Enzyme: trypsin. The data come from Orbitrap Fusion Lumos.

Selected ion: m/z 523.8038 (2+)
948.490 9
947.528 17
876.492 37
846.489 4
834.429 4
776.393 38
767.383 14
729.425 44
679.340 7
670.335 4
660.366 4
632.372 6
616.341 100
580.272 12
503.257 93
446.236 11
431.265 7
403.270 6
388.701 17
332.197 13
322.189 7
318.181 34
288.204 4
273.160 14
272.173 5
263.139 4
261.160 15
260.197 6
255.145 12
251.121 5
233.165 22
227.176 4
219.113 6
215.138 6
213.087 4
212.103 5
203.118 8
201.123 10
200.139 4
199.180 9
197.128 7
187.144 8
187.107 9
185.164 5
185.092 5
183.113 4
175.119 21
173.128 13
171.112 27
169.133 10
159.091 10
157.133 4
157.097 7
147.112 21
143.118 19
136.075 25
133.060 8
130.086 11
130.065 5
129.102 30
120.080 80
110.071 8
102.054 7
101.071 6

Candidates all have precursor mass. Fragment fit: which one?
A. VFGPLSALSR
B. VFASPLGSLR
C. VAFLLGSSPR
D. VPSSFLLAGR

Answer: C
Matching the b and y ions to the spectrum gives 2 for A, 5 for B, 11 for C and 3 for D.

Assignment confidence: near certain
Ion assignments: 120.080 immonium F | 143.118 a2 | 157.097 SP-CO internal | 171.112 b2 | 175.119 y1 | 185.092 SP internal | 199.180 LL-CO internal | 219.113 AF internal | 227.176 LL internal | 233.165 FL-CO internal | 255.145 y2-NH3 | 261.160 FL internal | 272.173 y2 | 318.181 b3 | 332.197 AFL internal | 403.270 a4 | 431.265 b4 | 446.236 y4 | 503.257 y5 | 616.341 y6 | 729.425 y7 | 876.492 y8 | 947.528 y9